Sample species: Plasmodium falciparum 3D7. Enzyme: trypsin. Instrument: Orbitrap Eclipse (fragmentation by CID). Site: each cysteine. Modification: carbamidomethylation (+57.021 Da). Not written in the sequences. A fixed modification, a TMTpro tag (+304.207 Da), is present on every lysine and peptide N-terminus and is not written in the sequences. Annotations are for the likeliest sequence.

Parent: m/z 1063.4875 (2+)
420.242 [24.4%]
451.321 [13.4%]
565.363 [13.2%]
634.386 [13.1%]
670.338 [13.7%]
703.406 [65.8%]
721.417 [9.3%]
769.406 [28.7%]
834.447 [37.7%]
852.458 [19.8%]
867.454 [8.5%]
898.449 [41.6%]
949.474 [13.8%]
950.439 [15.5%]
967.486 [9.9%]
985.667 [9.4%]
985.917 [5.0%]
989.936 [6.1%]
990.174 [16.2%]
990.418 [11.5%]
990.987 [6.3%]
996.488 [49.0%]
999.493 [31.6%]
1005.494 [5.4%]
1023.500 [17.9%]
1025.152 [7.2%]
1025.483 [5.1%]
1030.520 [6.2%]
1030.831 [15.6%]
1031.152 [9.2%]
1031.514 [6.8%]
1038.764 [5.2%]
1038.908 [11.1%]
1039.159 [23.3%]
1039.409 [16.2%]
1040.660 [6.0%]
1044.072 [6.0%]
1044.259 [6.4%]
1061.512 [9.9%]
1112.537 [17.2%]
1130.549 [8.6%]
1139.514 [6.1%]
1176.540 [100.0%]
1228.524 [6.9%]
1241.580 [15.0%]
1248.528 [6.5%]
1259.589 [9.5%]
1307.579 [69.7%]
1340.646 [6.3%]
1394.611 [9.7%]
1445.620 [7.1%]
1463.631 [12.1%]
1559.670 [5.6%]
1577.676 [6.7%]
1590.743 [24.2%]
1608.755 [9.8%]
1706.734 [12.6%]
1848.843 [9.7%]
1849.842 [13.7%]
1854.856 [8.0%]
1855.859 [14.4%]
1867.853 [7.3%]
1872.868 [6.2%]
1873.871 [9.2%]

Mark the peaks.
  420.242 b1
  451.321 y1
  565.363 y2
  634.386 y3-98
  670.338 b3
  721.417 y4-98
  769.406 b4
  852.458 y5-98
  898.449 b5
  950.439 y5
  967.486 y6-98
  1061.512 b6
  1130.549 y7-98
  1176.540 b7
  1228.524 y7
  1259.589 y8-98
  1307.579 b8
  1394.611 b9
  1463.631 b10-98
  1577.676 b11-98
  1608.755 y11-98
  1706.734 y11

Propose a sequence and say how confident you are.
DSYVEYDMSS[+79.9663]NK, 99%

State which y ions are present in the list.
y1, y2, y5, y7 and y11.